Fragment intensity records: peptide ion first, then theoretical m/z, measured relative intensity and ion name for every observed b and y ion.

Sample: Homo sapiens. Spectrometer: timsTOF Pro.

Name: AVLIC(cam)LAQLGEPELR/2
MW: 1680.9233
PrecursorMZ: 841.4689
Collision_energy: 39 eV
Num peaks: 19
284.197 28 b3
288.203 56 y2
397.281 50 b4
514.298 100 y4
557.312 25 b5
643.341 53 y5
670.396 27 b6
700.362 94 y6
741.433 23 b7
813.446 83 y7
869.491 37 b8
941.505 52 y8
982.575 24 b9
1012.542 60 y9
1039.597 5 b10
1125.626 27 y10
1168.639 13 b11
1285.657 33 y11
1398.741 10 y12

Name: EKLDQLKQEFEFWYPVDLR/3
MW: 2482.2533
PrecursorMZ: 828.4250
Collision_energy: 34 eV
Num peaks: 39
258.145 15 b2
288.203 75 y2
300.179 19 y5^2
371.229 7 b3
381.711 16 y6^2
403.230 11 y3
474.751 14 y7^2
486.256 24 b4
492.280 22 b8^2
502.298 18 y4
548.285 8 y8^2
556.801 17 b9^2
599.351 100 y5
612.806 18 y9^2
614.314 23 b5
630.335 21 b10^2
686.340 23 y10^2
694.856 71 b11^2
727.398 22 b6
750.862 28 y11^2
762.414 36 y6
768.391 11 b12^2
855.493 11 b7
861.430 26 b13^2
878.938 18 y13^2
935.480 23 y14^2
942.962 37 b14^2
948.494 33 y7
983.552 11 b8
999.510 13 y15^2
1041.023 4 b16^2
1057.023 12 y16^2
1095.562 11 y8
1098.536 28 b17^2
1112.595 14 b9
1113.565 14 y17^2
1224.605 3 y9
1259.663 11 b10
1371.673 9 y10

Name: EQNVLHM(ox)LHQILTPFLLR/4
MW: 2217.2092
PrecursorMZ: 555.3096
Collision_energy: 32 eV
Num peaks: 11
258.108 7 b2
401.287 100 y3
471.220 17 b4
548.355 43 y4
559.774 8 b9^2
645.408 86 y5
746.456 18 y6
787.411 29 b13^2
859.540 33 y7
972.624 36 y8
1100.683 23 y9

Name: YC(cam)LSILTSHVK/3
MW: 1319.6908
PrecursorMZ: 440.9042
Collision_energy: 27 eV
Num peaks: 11
246.181 19 y2
324.101 40 b2
383.240 44 y3
437.185 44 b3
470.272 35 y4
524.217 21 b4
571.320 100 y5
637.301 16 b5
684.404 81 y6
797.488 34 y7
884.520 39 y8

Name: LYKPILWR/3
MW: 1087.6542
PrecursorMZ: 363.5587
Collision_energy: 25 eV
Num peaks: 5
361.198 88 y2
474.282 100 y3
502.302 83 b4
587.366 100 y4
684.419 81 y5

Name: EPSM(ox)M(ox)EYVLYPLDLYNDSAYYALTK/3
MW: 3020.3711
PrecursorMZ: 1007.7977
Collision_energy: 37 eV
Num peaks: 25
248.160 12 y2
298.176 40 y5^2
361.245 20 y3
432.282 35 y4
461.170 23 b4
573.277 32 y10^2
595.345 26 y5
654.809 42 y11^2
711.351 42 y12^2
737.248 6 b6
758.408 22 y6
768.865 29 y13^2
829.445 24 y7
873.933 74 y15^2
900.311 16 b7
916.477 12 y8
955.465 100 y16^2
999.380 23 b8
1012.007 16 y17^2
1031.504 28 y9
1061.541 36 y18^2
1112.464 21 b9
1145.547 48 y10
1275.527 12 b10
1308.611 24 y11